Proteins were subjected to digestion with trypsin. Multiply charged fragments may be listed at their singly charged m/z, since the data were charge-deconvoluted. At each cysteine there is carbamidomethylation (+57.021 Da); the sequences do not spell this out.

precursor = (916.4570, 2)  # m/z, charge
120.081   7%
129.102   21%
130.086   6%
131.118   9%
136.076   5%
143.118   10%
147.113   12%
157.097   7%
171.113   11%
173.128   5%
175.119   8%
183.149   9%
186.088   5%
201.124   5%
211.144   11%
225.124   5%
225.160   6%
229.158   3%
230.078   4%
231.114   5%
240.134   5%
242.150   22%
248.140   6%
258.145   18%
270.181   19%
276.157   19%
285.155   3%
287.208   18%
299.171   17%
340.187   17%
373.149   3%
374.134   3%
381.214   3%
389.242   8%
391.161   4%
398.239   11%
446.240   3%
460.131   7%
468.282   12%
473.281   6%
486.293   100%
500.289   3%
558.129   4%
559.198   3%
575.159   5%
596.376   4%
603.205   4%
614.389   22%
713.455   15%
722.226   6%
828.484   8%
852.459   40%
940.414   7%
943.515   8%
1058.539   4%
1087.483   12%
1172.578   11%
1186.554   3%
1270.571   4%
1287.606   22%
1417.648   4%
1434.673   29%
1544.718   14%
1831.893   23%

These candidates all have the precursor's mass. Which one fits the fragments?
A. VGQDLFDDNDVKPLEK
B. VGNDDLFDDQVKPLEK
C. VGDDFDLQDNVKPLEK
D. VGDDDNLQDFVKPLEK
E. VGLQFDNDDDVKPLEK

VGLQFDNDDDVKPLEK (E).

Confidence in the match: confident
Fragment ions: 120.08 (F immonium); 129.10 (a2); 130.09 (y1-NH3); 143.12 (internal GL-CO); 147.11 (y1); 157.10 (b2); 171.11 (internal GL); 183.15 (internal PL-CO); 211.14 (internal PL); 230.08 (internal DN); 242.15 (internal LQ); 258.15 (y2-H2O); 270.18 (b3); 276.16 (y2); 299.17 (internal GLQ); 340.19 (internal PLE); 381.21 (b4-NH3); 389.24 (y3); 391.16 (internal QFD); 398.24 (b4); 446.24 (internal GLQF); 460.13 (internal DNDD); 468.28 (y4-H2O); 486.29 (y4); 596.38 (y5-H2O); 614.39 (y5); 713.46 (y6); 828.48 (y7); 943.52 (y8); 1058.54 (y9); 1172.58 (y10); 1270.57 (y11-NH3); 1287.61 (y11); 1417.65 (y12-NH3); 1434.67 (y12); 1544.72 (y13-H2O)